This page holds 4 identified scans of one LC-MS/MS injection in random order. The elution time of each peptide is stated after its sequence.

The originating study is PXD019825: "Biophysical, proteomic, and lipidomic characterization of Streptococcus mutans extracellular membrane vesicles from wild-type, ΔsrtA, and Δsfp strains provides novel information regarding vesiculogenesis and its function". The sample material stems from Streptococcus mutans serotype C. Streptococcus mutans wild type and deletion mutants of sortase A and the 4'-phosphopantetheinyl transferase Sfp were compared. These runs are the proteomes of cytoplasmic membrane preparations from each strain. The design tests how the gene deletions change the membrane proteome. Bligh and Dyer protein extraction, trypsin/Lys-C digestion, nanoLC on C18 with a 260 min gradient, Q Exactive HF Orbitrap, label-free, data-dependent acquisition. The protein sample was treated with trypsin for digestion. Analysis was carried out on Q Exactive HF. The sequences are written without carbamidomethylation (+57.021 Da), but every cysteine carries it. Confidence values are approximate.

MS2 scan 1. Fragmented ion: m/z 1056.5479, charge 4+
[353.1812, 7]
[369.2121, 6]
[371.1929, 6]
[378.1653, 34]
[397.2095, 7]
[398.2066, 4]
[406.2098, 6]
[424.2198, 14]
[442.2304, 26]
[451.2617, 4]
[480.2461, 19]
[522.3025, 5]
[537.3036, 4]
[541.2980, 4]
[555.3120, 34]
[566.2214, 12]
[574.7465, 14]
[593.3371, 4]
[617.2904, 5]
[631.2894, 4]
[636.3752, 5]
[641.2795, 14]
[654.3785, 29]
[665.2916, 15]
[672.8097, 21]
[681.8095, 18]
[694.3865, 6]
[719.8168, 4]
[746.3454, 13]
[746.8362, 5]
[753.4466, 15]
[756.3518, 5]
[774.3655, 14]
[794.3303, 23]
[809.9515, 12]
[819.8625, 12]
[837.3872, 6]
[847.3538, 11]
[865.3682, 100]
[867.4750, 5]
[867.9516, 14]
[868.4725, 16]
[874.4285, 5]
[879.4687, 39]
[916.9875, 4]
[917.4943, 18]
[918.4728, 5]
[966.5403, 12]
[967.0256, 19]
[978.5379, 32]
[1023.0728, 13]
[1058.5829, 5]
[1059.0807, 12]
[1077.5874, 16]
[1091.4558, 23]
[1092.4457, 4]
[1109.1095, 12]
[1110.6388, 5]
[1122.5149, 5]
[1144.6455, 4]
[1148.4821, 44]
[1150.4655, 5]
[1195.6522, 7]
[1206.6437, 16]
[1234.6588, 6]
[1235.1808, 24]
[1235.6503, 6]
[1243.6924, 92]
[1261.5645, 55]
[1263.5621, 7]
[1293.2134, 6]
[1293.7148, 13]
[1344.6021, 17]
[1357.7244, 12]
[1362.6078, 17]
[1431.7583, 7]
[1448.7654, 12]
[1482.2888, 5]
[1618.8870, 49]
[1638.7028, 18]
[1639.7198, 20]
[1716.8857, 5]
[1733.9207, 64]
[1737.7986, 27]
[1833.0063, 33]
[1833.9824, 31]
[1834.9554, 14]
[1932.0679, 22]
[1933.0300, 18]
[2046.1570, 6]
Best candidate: SHPDEVEAPEGITFEVPTATAIVVN[Deamidated]GINKEVVGQTAAYIR
How sure: 99%
Not ruled out: none found
Fragment matches: 451.2617 is y3 | 522.3025 is y4 | 593.3371 is y5 | 694.3865 is y6 | 879.4687 is y8 | 978.5379 is y9 | 1077.5874 is y10 | 1206.6437 is y11 | 1448.7654 is y13 | 1618.8870 is y15 | 809.9515 is y15++ | 1733.9207 is y16 | 867.4750 is y16++ | 1833.0063 is y17 | 916.9875 is y17++ | 1932.0679 is y18 | 966.5403 is y18++ | 1023.0728 is y19++ | 1058.5829 is y20++ | 1109.1095 is y21++ | 1144.6455 is y22++ | 1243.6924 is y24++ | 1293.2134 is y25++ | 1357.7244 is y26++ | 566.2214 is b5 | 665.2916 is b6 | 794.3303 is b7 | 865.3682 is b8 | 1091.4558 is b10 | 1148.4821 is b11 | 574.7465 is b11++ | 1261.5645 is b12 | 631.2894 is b12++ | 1362.6078 is b13 | 681.8095 is b13++ | 1638.7028 is b15 | 819.8625 is b15++ | 1737.7986 is b16 | 1431.7583 is y13-NH3 | 1716.8857 is y16-NH3 | 1234.6588 is y24-H2O++ | 1235.1808 is y24-NH3++ | 847.3538 is b8-H2O | 1344.6021 is b13-H2O | 672.8097 is b13-H2O++ | 746.3454 is b14-H2O++ | 369.2121 is int. VPTA | 371.1929 is int. PTAT | 378.1653 is int. TFE | 397.2095 is int. VEAP | 442.2304 is int. PTATA | 555.3120 is int. PTATAI | 641.2795 is int. PDEVEA | 1059.0807 is y20++ 13C | 1293.7148 is y25++ 13C | 1639.7198 is b15 13C
Eluted at 114.3 min

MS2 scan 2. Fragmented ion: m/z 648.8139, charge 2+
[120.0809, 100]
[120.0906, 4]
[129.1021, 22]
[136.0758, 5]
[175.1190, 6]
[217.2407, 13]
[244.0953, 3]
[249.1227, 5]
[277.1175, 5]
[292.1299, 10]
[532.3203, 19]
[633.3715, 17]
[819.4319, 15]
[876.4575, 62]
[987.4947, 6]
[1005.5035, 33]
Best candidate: SGFEGGQ[Deamidated]TPLFR
How sure: 95%
Not ruled out: none found
Fragment matches: 175.1190 is y1 | 532.3203 is y4 | 633.3715 is y5 | 819.4319 is y7 | 876.4575 is y8 | 1005.5035 is y9 | 292.1299 is b3 | 987.4947 is y9-H2O | 249.1227 is int. FE-CO | 277.1175 is int. FE | 120.0809 is imm(F)
Eluted at 63.3 min

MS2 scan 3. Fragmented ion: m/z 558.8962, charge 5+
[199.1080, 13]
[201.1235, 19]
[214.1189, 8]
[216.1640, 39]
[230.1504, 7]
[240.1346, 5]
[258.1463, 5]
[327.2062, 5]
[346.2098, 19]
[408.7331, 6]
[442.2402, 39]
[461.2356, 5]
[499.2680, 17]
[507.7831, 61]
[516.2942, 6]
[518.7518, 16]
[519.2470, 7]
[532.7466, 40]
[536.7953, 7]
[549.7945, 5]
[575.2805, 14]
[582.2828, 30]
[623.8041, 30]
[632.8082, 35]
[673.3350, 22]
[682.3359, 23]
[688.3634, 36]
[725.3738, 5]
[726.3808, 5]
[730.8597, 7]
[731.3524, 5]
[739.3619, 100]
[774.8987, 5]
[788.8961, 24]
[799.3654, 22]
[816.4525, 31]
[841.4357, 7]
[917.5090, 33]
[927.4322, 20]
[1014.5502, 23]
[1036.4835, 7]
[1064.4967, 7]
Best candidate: LRGN[Deamidated]GQGDQHVTVNVVTPTKLNDAQK
How sure: 95%
Not ruled out: none found
Fragment matches: 346.2098 is y3 | 461.2356 is y4 | 575.2805 is y5 | 688.3634 is y6 | 816.4525 is y7 | 408.7331 is y7++ | 917.5090 is y8 | 1014.5502 is y9 | 507.7831 is y9++ | 442.2402 is b4 | 499.2680 is b5 | 799.3654 is b8 | 927.4322 is b9 | 1064.4967 is b10 | 532.7466 is b10++ | 582.2828 is b11++ | 632.8082 is b12++ | 682.3359 is b13++ | 739.3619 is b14++ | 788.8961 is b15++ | 258.1463 is y2-NH3 | 549.7945 is y10-NH3++ | 623.8041 is b12-H2O++ | 673.3350 is b13-H2O++ | 730.8597 is b14-NH3++ | 199.1080 is int. TP | 201.1235 is int. VT | 214.1189 is int. VN | 230.1504 is int. TK
Eluted at 37.3 min

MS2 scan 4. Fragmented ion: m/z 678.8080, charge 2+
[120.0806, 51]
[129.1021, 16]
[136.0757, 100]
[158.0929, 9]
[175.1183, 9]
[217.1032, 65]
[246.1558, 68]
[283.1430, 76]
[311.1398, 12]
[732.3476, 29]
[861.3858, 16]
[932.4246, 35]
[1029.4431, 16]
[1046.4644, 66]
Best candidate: YFNAEQ[Deamidated]ELDAR
How sure: 95%
Not ruled out: none found
Fragment matches: 175.1183 is y1 | 246.1558 is y2 | 732.3476 is y6 | 861.3858 is y7 | 932.4246 is y8 | 1046.4644 is y9 | 311.1398 is b2 | 158.0929 is y1-NH3 | 1029.4431 is y9-NH3 | 283.1430 is a2 | 120.0806 is imm(F) | 136.0757 is imm(Y)
Eluted at 55.0 min